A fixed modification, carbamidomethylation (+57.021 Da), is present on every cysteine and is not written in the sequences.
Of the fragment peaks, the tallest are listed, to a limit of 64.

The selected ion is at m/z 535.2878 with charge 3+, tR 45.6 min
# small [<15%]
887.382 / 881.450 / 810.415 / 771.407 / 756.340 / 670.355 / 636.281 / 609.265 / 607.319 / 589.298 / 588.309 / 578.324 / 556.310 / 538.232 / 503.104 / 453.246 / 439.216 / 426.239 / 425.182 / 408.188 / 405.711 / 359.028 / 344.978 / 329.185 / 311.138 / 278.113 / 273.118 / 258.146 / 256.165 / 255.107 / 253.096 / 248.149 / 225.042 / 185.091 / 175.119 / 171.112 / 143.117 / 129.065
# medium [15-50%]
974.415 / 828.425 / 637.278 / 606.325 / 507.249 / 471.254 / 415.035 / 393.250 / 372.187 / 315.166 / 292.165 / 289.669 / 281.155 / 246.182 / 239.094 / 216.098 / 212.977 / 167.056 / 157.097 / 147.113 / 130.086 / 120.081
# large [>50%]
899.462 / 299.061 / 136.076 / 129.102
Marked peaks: 129.102 [y_1-H2O], 899.462 [y_8], 136.076 [immonium Y], 147.113 [y_1], 606.325 [b_5], 828.425 [y_7], 120.081 [immonium F], 315.166 [internal SQV], 393.250 [y_3], 246.182 [y_2], 130.086 [y_1-NH3], 292.165 [b_2], 670.355 [y_5], 881.450 [y_8-H2O], 425.182 [internal NYF], 556.310 [y_4], 771.407 [y_6], 810.415 [y_7-H2O], 589.298 [b_5-NH3], 273.118 [internal GTN], 588.309 [b_5-H2O], 405.711 [y_7-H2O(2+)], 255.107 [internal GTN-H2O]
Proposed sequence: YKSQVVAGTNYFVK
Estimated probability: 99%
Alternatives: none in contention
Modified residues: none; Calculated monoisotopic mass: 1602.8406 Da; Precursor error: +0.6 ppm; Backbone bonds with an ion: 10 of 13; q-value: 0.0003; Stretches of unproven order: Y1-K2, S3-V5

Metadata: In terms of species, the sample is from Dreissena polymorpha. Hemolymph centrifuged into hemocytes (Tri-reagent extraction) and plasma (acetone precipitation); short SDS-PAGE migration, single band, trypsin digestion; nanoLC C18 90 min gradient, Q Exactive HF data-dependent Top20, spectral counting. Digestion was done with trypsin. Source instrument: Q Exactive HF.